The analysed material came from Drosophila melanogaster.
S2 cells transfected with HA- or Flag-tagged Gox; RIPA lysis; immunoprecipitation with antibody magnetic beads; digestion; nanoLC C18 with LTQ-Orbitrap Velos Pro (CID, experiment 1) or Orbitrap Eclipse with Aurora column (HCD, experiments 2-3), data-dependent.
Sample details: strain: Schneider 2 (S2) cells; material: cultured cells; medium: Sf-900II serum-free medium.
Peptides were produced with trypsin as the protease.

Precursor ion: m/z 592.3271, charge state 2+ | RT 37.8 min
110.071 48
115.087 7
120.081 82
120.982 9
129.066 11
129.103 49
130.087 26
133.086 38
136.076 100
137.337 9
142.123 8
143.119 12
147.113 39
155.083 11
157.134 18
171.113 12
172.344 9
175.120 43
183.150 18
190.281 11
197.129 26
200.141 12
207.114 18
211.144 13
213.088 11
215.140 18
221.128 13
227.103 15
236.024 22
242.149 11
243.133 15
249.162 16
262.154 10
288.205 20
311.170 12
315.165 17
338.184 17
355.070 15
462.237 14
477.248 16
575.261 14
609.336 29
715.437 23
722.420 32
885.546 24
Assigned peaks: imm(F) 120.081 | imm(Y) 136.076 | y1 175.120 | a2 207.114 | internal SNL 315.165 | y2 338.184 | b4 462.237 | y5 609.336 | y6 722.420
Likeliest peptide: FSNLLGTIYR (confidence 90%)
Modified residues: none
Formula: C55H86N14O15
Theoretical neutral mass: 1182.6397 Da
Intensity explained: 35%
Cleavages seen: 4 of 9
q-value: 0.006
Source protein: LD10780p (Dmel\CG12325, Q5U0X8)
Position in protein: 7-16
Neutral mass: 1182.640 Da
Residues the ladder does not order: F1-L4, G6-I8